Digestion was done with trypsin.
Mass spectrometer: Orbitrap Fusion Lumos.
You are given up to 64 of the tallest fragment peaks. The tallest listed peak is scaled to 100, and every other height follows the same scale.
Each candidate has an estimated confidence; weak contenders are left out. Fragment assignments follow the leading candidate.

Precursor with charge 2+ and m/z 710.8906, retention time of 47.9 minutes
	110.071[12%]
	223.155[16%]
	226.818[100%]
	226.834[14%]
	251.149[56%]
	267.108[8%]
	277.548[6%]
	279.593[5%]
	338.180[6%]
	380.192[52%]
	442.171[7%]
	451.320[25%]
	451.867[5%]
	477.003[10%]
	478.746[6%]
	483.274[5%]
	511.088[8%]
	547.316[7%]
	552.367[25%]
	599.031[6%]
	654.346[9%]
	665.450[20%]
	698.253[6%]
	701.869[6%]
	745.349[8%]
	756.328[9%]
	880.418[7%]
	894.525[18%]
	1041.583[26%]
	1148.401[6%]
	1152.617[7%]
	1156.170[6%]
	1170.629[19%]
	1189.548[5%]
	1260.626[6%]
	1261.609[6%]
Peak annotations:
110.071 imm. H
223.155 a2
251.149 b2
267.108 internal-HE
380.192 b3
451.320 y1
552.367 y2
654.346 y9++
665.450 y3
756.328 b7
894.525 y6
1041.583 y7
1152.617 y8-H2O
1170.629 y8
Call: LHEFGGDITK(tmtpro), probability 99%
Molecular formula: C58[13C]7H102N14[15N]2O19 | Matched intensity: 55% | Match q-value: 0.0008 | Residues the ladder does not order: G5-D7